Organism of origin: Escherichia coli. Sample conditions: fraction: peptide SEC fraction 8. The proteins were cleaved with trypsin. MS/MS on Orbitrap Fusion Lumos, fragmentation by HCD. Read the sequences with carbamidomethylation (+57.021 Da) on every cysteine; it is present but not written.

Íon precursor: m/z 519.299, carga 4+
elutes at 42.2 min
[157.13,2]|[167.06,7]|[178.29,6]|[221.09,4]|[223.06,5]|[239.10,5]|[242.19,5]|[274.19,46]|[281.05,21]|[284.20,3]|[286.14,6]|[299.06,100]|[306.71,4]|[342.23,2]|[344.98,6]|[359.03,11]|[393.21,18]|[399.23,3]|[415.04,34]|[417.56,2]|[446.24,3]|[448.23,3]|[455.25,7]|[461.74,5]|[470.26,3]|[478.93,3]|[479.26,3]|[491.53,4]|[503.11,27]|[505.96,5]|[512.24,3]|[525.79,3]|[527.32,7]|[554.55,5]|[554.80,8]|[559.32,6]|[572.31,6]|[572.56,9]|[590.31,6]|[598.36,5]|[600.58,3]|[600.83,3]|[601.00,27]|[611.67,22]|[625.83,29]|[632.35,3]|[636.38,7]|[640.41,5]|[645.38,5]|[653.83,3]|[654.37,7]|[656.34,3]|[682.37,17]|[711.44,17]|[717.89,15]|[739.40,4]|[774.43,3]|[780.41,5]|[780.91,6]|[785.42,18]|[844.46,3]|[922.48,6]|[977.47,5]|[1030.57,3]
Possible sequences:
#1 LKDGLLAIAEKHPEIGDVR, 99%
Formula: C92H156N26O28; Calculated monoisotopic mass: 2073.1582 Da; Explained intensity: 49%; Backbone bonds with an ion: 13 of 18; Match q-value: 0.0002; Protein match: 4-aminobutyrate aminotransferase GabT (gabT, P22256); Taxon: Escherichia coli; Observed mass: 2073.167 Da
Explained peaks: 274.19 y2 | 625.83 y11 2+ | 601.00 b17 3+ | 611.67 y17 3+ | 393.21 y7 2+ | 785.42 y7 | 711.44 b7 | 682.37 y12 2+ | 717.89 y13 2+ | 654.37 y18 3+ | 527.32 b5 | 455.25 y12 3+ | 636.38 b12-H2O 2+ | 559.32 y5 | 286.14 internal-DGL | 922.48 y8 | 590.31 y10 2+ | 505.96 b14 3+ | 645.38 b12 2+ | 640.41 b6 | 242.19 b2 | 461.74 y8 2+ | 446.24 y4 | 479.26 y13 3+ isotope | 512.24 internal-PEIGD | 284.20 internal-GLL | 399.23 internal-DGLL | 774.43 y14 2+ | 478.93 y13 3+ | 525.79 y9 2+ | 417.56 y11 3+